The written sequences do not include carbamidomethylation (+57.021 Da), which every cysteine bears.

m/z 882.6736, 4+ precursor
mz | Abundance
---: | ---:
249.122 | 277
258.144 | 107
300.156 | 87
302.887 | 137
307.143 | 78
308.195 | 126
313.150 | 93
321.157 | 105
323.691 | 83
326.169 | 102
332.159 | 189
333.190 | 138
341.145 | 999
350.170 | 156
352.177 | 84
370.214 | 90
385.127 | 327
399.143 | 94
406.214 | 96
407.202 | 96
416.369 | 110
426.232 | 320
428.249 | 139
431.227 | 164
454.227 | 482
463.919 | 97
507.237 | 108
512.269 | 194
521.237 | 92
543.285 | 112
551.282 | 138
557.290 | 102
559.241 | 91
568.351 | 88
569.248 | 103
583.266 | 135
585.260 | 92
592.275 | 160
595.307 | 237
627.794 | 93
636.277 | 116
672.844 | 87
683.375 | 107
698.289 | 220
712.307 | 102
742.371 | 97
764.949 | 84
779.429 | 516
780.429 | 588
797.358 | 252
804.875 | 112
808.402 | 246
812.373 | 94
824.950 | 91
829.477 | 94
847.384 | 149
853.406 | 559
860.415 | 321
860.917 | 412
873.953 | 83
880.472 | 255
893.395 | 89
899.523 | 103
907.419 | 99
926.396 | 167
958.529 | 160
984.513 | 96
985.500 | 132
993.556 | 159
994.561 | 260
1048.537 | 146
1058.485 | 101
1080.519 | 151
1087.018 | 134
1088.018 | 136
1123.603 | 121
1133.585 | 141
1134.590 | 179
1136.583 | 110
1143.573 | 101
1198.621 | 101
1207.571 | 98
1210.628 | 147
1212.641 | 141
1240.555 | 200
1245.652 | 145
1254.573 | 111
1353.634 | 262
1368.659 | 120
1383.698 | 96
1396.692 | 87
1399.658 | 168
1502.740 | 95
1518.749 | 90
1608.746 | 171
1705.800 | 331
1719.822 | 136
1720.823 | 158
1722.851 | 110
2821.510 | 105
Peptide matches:
1) SHCIAEVEKDAIP(+15.99)ENLPPLTADFAEDKDVCK (confidence 60%)
Neutral mass: 3526.665 Da
Fragment assignments: 300.16 [internal-AEV]; 307.14 [y2]; 308.20 [internal-LPP]; 352.18 [b9^3]; 385.13 [b3]; 406.21 [y3]; 428.25 [internal-KDAI]; 454.23 [internal-ENLP]; 521.24 [y4]; 569.25 [b5]; 585.26 [b10^2]; 595.31 [internal-PPLTAD]; 698.29 [b6]; 797.36 [b7]; 804.88 [y14^2]; 853.41 [y15^2]; 860.92 [y30^4]; 893.40 [y7]; 926.40 [b8]; 1048.54 [y28^3]; 1088.02 [y19^2]; 1240.56 [b11]; 1353.63 [b12]; 1608.75 [y14]; 1705.80 [y15]; 1720.82 [y30^2]

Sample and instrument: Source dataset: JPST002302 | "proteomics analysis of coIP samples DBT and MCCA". Sampled organism(s): Mus musculus. The sample: genotype: wild type; treatment: anti-DBT antibody pull-down. The sample was digested using trypsin. Note that the data were acquired on Q Exactive with HCD fragmentation.